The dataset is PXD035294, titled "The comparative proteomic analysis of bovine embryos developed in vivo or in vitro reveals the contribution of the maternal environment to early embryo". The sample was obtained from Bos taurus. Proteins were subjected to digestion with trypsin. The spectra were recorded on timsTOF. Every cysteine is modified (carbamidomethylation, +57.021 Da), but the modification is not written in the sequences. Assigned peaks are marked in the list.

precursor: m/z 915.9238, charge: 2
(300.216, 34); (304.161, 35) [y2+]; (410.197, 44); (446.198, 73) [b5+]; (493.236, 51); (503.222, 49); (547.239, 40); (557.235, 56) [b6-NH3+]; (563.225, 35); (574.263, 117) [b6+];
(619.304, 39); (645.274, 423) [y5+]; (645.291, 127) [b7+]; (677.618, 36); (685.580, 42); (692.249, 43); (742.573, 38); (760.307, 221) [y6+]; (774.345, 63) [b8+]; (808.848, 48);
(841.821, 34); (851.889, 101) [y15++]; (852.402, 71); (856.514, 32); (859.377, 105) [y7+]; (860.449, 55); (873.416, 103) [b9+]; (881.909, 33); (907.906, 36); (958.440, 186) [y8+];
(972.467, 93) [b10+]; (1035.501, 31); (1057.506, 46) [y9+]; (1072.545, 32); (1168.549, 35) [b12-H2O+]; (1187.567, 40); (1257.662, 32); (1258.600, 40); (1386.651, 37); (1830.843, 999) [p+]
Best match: AGPGYQAEVVVDPEDER
Estimated probability: 99%
Mods: none | Chemical formula: C78H119N21O30 | Calculated monoisotopic mass: 1829.8432 Da | Bonds covered: 10 of 16 | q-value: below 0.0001 | Protein's organism: Bos taurus | Stretches of unproven order: A1-G2, P3-Y5, P13-D15, E16-R17